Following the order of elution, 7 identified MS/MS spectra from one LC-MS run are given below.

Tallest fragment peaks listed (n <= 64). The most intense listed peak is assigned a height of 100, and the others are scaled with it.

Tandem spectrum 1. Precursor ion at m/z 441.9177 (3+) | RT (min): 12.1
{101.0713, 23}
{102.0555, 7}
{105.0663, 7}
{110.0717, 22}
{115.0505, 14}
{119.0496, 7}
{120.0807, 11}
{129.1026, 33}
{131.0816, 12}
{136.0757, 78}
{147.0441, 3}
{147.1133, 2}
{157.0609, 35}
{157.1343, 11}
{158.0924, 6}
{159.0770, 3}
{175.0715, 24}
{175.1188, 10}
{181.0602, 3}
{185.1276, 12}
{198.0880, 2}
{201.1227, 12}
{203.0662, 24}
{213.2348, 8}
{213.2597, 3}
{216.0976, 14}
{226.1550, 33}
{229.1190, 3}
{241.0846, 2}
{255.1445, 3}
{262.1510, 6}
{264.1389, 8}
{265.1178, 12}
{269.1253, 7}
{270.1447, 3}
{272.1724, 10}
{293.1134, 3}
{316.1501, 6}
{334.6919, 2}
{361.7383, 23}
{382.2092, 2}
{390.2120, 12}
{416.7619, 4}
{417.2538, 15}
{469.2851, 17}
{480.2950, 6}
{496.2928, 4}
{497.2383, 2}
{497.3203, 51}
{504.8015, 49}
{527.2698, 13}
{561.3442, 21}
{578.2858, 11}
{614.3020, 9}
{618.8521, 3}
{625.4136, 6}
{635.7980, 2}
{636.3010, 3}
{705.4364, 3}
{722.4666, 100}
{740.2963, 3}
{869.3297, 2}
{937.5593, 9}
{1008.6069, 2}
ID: SDIASQPKPKPR
Probability: 99%
Monoisotopic mass: 1322.7306 Da
Bonds covered: 9 of 11
Observed mass: 1322.731 Da
Ion assignments: 722.4666 y6, 497.3203 y4, 504.8015 y9++, 226.1550 int PK, 175.0715 a2, 203.0662 b2, 361.7383 y6++, 101.0713 immonium Q, 561.3442 y10++, 469.2851 y8++, 417.2538 y7-NH3++, 216.0976 int SQ, 131.0816 int AS-CO, 185.1276 int IA, 201.1227 int DI-CO, 157.1343 int IA-CO, 272.1724 y2, 175.1188 y1, 937.5593 y8, 480.2950 y4-NH3, 625.4136 y5, 158.0924 y1-NH3, 316.1501 b3, 496.2928 y9-NH3++, 229.1190 int DI, 705.4364 y6-NH3, 255.1445 y2-NH3, 618.8521 y11++, 159.0770 int AS, 1008.6069 y9, 198.0880 int SQ-H2O

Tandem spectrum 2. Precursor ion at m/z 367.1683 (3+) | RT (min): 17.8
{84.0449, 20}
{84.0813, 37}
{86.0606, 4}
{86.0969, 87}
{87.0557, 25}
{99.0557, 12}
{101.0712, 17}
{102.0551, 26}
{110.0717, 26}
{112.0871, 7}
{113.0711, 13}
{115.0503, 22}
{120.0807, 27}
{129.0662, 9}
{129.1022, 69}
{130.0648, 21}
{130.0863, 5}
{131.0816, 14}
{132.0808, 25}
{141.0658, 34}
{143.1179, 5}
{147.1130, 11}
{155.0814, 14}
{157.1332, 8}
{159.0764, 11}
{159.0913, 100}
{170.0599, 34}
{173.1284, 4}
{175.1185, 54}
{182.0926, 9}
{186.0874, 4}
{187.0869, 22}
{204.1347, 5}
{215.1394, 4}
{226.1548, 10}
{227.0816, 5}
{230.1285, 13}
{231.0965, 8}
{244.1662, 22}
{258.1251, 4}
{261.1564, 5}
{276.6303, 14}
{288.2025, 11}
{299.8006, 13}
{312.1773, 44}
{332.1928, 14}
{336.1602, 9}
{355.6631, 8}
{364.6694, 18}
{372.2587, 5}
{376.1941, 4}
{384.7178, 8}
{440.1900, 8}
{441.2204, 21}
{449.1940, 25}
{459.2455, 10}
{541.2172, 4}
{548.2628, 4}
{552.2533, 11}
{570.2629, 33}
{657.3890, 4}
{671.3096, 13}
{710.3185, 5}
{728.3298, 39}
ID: GGAWGTEEHR
Probability: 99%
Monoisotopic mass: 1098.4843 Da
Bonds covered: 8 of 9
Species: Dreissena polymorpha
Observed mass: 1098.483 Da
Ion assignments: 159.0913 immonium W, 175.1185 y1, 312.1773 y2, 728.3298 y6, 141.0658 int GT-H2O, 570.2629 y4, 110.0717 immonium H, 102.0551 immonium E, 449.1940 y7-NH3++, 87.0557 a2, 115.0503 b2, 441.2204 y3, 84.0449 immonium E-H2O, 364.6694 y6++, 101.0712 int GA-CO, 131.0816 int GT-CO, 276.6303 y4-H2O++, 230.1285 int AW-CO, 671.3096 y5, 552.2533 y4-H2O, 159.0764 int GT, 129.0662 int GA, 336.1602 y5++, 231.0965 int TE, 355.6631 y6-H2O++, 112.0871 immonium R-NH3, 710.3185 y6-H2O, 258.1251 int AW, 186.0874 b3

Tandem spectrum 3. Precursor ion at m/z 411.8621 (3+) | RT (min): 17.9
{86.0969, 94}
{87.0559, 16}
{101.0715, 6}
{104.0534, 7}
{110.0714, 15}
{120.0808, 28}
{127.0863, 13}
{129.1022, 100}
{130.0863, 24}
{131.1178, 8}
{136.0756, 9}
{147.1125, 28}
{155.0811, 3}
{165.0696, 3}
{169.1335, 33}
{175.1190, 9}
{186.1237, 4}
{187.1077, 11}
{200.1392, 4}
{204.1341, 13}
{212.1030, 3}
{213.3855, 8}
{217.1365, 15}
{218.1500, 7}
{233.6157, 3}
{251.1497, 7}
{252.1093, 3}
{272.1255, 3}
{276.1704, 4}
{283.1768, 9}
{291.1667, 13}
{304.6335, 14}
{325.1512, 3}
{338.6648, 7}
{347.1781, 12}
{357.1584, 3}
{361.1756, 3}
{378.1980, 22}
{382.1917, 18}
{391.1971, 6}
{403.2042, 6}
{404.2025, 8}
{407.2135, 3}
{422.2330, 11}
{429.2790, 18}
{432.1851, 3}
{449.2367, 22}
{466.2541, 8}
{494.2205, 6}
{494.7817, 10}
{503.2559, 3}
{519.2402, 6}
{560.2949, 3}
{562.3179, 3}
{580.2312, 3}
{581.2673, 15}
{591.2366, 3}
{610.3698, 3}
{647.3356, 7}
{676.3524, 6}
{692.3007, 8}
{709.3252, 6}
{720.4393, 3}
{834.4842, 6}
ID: M[+15.9949]C[+57.0215]LHNIASSGK
Probability: 99%
Monoisotopic mass: 1232.5642 Da
Bonds covered: 7 of 10
Observed mass: 1232.564 Da
Ion assignments: 129.1022 y1-H2O, 86.0969 immonium L/I, 147.1125 y1, 130.0863 y1-NH3, 378.1980 y4, 449.2367 y5, 87.0559 immonium N, 110.0714 immonium H, 291.1667 y3, 204.1341 y2, 187.1077 y2-NH3, 104.0534 immonium M, 494.2205 b4-CH4SO, 186.1237 y2-H2O, 357.1584 b3-CH4SO, 361.1756 y4-NH3, 407.2135 y8++, 562.3179 y6

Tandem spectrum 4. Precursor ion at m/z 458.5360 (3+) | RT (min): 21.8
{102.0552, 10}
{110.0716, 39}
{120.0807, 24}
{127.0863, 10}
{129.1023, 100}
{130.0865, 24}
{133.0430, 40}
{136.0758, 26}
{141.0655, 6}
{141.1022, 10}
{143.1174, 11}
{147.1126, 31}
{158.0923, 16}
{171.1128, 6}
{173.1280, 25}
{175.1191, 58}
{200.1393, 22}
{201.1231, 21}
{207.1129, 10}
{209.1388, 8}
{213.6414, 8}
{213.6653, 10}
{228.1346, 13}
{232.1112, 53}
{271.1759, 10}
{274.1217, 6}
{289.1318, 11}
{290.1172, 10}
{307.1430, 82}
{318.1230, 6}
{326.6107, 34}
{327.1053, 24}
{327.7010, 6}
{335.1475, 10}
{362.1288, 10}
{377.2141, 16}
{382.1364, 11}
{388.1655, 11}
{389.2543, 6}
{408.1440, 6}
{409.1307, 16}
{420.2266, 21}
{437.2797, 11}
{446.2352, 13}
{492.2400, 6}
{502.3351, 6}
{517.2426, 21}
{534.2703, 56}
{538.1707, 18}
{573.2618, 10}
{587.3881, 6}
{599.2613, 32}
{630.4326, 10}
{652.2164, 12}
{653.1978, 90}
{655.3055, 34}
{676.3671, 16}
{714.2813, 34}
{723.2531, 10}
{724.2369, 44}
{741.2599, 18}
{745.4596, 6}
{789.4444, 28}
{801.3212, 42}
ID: QC[+57.0215]HEDAVNLC[+57.0215]K
Probability: 99%
Monoisotopic mass: 1372.5864 Da
Bonds covered: 5 of 10
Observed mass: 1372.586 Da
Ion assignments: 129.1023 y1-H2O, 653.1978 b5-NH3, 307.1430 y2, 534.2703 y4, 724.2369 b6-NH3, 133.0430 immonium C(cam), 110.0716 immonium H, 326.6107 b5-H2O++, 147.1126 y1, 130.0865 y1-NH3, 327.1053 b5-NH3++, 200.1393 int NL-CO, 420.2266 y3, 517.2426 y4-NH3, 741.2599 b6, 538.1707 b4-NH3, 409.1307 b3-NH3, 228.1346 int NL, 652.2164 b5-H2O, 143.1174 int AV-CO, 289.1318 y2-H2O, 388.1655 int NLC[+57.0215], 382.1364 int HED, 290.1172 y2-NH3, 362.1288 b6-H2O++, 723.2531 b6-H2O, 102.0552 immonium E, 408.1440 b3-H2O, 171.1128 int AV, 274.1217 int LC[+57.0215]

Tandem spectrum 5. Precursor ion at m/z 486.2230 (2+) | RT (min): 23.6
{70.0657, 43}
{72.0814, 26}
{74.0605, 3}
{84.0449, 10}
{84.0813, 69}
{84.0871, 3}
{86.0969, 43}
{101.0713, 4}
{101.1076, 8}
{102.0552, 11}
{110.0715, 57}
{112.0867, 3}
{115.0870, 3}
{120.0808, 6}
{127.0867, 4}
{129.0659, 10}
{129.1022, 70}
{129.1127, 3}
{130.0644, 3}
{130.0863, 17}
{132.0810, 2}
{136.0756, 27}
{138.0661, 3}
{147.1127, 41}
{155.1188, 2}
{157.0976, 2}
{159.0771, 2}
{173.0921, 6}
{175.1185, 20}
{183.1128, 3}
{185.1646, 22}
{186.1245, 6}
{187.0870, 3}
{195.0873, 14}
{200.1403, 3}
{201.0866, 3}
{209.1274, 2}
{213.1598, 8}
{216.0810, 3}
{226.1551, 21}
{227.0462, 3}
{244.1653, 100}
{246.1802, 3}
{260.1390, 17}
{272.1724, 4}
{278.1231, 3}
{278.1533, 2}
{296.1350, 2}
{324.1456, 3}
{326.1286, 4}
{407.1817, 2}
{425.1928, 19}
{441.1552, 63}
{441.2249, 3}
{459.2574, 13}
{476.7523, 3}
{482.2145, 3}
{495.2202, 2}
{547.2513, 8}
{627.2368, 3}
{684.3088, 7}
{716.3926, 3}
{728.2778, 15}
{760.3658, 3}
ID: TWHGMDPK
Probability: 99%
Monoisotopic mass: 970.4331 Da
Bonds covered: 5 of 7
Species: Dreissena polymorpha
Observed mass: 970.431 Da
Ion assignments: 244.1653 y2, 129.1022 y1-H2O, 84.0813 immonium K-NH3, 441.1552 int HGMD, 110.0715 immonium H, 70.0657 immonium P, 147.1127 y1, 226.1551 y2-H2O, 425.1928 b3, 260.1390 a2, 130.0863 y1-NH3, 728.2778 b6, 101.1076 immonium K, 547.2513 y5, 684.3088 y6, 326.1286 int HGM, 482.2145 b4, 74.0605 a1, 407.1817 b3-H2O

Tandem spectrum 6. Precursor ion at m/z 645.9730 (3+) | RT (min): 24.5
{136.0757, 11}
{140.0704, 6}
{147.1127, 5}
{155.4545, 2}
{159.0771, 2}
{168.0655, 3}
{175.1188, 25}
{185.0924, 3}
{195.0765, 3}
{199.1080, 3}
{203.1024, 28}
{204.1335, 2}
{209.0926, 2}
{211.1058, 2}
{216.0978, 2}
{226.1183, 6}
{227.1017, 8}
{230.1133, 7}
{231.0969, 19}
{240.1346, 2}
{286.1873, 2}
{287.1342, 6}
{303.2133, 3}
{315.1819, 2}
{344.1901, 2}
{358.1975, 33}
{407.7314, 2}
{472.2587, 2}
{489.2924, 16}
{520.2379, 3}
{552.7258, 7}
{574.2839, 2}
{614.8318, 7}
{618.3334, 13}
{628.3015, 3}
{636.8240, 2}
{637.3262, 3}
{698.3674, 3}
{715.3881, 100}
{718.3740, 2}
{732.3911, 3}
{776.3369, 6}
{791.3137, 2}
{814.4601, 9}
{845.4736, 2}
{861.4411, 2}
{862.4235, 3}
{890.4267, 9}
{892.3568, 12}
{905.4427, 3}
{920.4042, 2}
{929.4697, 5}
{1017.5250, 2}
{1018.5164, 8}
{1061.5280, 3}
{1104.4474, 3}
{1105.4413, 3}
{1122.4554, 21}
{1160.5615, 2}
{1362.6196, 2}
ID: TETNKSDSGSDVPEWKR
Probability: 99%
Monoisotopic mass: 1934.8970 Da
Bonds covered: 11 of 16
Species: Dreissena polymorpha
Observed mass: 1934.897 Da
Ion assignments: 715.3881 y5, 358.1975 y5++, 203.1024 a2, 175.1188 y1, 1122.4554 b11, 231.0969 b2, 489.2924 y3, 618.3334 y4, 814.4601 y6, 227.1017 int PE, 552.7258 b11-H2O++, 776.3369 b7, 929.4697 y7, 303.2133 y2, 1105.4413 b11-NH3, 698.3674 y5-NH3, 199.1080 int PE-CO, 1104.4474 b11-H2O, 574.2839 b5, 216.0978 int TN, 407.7314 y6++, 344.1901 int TNK, 1160.5615 y10, 920.4042 b9, 315.1819 int WK, 472.2587 y3-NH3, 1362.6196 y12, 286.1873 y2-NH3, 209.0926 int PE-H2O

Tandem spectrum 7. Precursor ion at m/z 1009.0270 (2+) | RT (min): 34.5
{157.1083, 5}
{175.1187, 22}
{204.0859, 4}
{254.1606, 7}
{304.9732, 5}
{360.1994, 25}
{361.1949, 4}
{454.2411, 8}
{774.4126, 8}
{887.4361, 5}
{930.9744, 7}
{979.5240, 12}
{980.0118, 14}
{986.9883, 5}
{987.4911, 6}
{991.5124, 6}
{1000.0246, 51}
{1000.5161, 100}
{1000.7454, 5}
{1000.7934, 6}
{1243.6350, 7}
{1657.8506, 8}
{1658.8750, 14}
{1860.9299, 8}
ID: RPAEAQAYKVETIAEGQR
Probability: 90%
Monoisotopic mass: 2016.0389 Da
Bonds covered: 7 of 17
Species: Dreissena polymorpha
Observed mass: 2016.039 Da
Ion assignments: 1000.5161 parent-NH3++, 1000.0246 parent-H2O++, 360.1994 y3, 175.1187 y1, 1657.8506 b15, 1860.9299 y17, 774.4126 y7, 454.2411 b4, 1243.6350 b11, 254.1606 b2, 930.9744 y17++, 887.4361 b8, 157.1083 y1-H2O

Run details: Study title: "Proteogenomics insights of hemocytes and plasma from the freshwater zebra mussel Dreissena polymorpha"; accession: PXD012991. organism=Dreissena polymorpha. Proteolysis was carried out with trypsin. The experiment used Q Exactive as its mass spectrometer.